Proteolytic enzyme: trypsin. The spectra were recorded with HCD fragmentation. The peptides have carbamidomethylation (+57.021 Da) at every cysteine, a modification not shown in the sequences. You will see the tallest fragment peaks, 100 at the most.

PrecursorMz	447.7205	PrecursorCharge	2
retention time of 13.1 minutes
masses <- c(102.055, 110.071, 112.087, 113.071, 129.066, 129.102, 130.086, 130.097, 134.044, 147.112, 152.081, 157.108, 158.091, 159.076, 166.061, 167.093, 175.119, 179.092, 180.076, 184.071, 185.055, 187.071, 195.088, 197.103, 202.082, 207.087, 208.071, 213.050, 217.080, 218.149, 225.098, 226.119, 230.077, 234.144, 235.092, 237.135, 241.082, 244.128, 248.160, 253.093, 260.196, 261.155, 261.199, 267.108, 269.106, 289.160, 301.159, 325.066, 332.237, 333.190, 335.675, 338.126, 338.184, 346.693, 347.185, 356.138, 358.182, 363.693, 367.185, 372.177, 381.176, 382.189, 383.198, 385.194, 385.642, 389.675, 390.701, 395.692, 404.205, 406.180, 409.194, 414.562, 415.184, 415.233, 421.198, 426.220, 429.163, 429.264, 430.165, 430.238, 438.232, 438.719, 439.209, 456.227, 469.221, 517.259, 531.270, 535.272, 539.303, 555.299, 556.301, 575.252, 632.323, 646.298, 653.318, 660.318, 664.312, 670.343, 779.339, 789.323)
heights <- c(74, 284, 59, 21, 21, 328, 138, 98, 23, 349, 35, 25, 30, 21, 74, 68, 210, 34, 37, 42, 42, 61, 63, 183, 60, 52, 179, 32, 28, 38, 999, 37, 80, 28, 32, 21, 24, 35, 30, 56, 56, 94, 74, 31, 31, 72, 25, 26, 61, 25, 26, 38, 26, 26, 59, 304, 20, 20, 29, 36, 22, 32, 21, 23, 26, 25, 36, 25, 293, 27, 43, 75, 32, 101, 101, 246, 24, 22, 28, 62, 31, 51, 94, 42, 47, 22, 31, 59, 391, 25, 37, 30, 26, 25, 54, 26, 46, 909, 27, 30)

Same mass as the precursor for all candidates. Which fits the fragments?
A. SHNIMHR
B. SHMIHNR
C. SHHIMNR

Choice B (SHMIHNR). Matched b and y fragment ions: 6 for A, 10 for B and 6 for C.

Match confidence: almost certain, 99%
Annotated peaks: immonium H at 110.07; immonium R-NH3 at 112.09; y1-H2O at 157.11; y1-NH3 at 158.09; y1 at 175.12; a2 at 197.10; b2-H2O at 207.09; b2 at 225.10; int HM at 269.11; y2 at 289.16; y5++ at 335.68; b3-H2O at 338.13; b3 at 356.14; int HMI at 382.19; y6-NH3++ at 395.69; y6++ at 404.21; y3-NH3 at 409.19; y3 at 426.22; p-H2O++ at 438.72; p-NH3++ at 439.21; b4 at 469.22; y4 at 539.30; y5-NH3 at 653.32; y5 at 670.34